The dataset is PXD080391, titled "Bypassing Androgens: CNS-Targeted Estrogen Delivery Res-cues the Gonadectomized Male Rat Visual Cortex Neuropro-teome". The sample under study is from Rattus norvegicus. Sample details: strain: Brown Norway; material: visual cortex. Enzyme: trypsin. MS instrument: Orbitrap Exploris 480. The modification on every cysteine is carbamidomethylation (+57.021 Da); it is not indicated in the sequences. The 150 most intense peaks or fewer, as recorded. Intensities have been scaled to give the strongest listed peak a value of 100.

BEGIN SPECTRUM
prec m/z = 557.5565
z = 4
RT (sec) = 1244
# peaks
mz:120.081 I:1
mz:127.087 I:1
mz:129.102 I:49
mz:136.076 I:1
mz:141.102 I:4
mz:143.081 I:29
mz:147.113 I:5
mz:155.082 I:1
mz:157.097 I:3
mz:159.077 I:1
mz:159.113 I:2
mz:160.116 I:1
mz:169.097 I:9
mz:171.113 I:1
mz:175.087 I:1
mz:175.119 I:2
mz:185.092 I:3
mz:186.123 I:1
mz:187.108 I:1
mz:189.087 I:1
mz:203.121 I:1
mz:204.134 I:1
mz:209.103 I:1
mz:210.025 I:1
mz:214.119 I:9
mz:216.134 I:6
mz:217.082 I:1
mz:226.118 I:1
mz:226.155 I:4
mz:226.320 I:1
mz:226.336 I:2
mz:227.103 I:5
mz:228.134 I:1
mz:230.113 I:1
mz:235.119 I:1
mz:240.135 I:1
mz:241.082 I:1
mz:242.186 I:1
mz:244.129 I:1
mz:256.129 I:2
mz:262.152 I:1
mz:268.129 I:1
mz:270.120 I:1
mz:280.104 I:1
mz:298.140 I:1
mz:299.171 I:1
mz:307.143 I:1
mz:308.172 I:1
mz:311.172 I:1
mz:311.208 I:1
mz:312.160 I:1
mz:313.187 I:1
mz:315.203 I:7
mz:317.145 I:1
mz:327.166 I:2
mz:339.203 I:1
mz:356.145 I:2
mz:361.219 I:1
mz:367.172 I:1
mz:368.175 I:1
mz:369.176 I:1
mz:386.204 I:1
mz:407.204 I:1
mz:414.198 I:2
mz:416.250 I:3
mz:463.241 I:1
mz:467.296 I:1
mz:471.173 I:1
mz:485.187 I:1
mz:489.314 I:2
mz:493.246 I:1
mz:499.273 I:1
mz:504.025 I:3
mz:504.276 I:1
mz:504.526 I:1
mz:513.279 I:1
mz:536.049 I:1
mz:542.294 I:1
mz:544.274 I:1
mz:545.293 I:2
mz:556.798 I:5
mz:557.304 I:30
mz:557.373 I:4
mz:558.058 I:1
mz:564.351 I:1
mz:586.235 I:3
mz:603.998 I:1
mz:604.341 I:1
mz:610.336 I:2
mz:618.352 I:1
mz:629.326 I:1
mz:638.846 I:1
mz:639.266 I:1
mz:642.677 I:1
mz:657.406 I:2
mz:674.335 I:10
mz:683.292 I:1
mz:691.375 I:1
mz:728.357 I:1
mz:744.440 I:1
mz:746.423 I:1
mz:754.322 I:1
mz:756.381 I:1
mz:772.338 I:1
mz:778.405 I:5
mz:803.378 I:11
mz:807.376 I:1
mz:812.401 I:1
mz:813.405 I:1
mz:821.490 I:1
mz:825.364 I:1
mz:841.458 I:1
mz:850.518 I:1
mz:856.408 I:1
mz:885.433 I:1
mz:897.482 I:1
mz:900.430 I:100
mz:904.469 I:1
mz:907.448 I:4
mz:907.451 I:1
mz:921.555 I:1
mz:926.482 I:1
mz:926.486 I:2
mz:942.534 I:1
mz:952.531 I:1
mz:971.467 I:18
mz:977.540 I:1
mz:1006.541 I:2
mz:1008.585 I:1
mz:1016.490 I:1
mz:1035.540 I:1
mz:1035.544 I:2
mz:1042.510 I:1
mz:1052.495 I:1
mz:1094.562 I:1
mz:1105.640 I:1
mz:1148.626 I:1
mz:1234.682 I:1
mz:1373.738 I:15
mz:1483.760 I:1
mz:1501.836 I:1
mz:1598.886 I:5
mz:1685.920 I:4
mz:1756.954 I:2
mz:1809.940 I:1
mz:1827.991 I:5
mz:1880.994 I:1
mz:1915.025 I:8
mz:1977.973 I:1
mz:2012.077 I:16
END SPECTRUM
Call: SKPSAASPKPGALKESSDKVSR (almost certain)
PTMs: none | Elemental formula: C94H163N29O33 | Calculated mass: 2226.1968 Da | Precursor mass error: +0.0 ppm | Explained intensity: 21% | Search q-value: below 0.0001 | Protein match: Microtubule-associated protein 1B (Map1b, P15205) | Protein positions: 2258-2279 | Measured neutral mass: 2226.197 Da
Peak annotations: y20 at 2012.077, y13 at 1373.738, y19 at 1915.025, b2 at 216.134, y18 at 1827.991, y15 at 1598.886, y7 at 778.405, y8 at 907.448, y16 at 1685.920, b3²⁺ at 157.097, y4 at 489.314, int PSA at 256.129, y20²⁺ at 1006.541, y1 at 175.119, y17 at 1756.954, y11²⁺ at 610.336, int PSAA at 327.166, int PSAAS at 414.198, y9 at 1035.544, y12²⁺ at 638.846, y6 at 691.375, int PGA at 226.118, y5 at 604.341, b3 at 313.187, y14 at 1501.836, y3 at 361.219, int SAA at 230.113, int PGAL at 339.203, b6 at 542.294, y10 at 1148.626, int PKPGAL at 564.351, int PGALK at 467.296, b7 at 629.326, y2 at 262.152, int SAAS at 317.145
Further peaks fit a co-eluting peptide: AAAPEEETPAK [z=2] - b2 at 143.081, y1 at 147.113, b3 at 214.119, b4 at 311.172, y3 at 315.203, y4 at 416.250, y5 at 545.293, y6 at 674.335, y7 at 803.378, y8 at 900.430, y9 at 971.467, y10 at 1042.510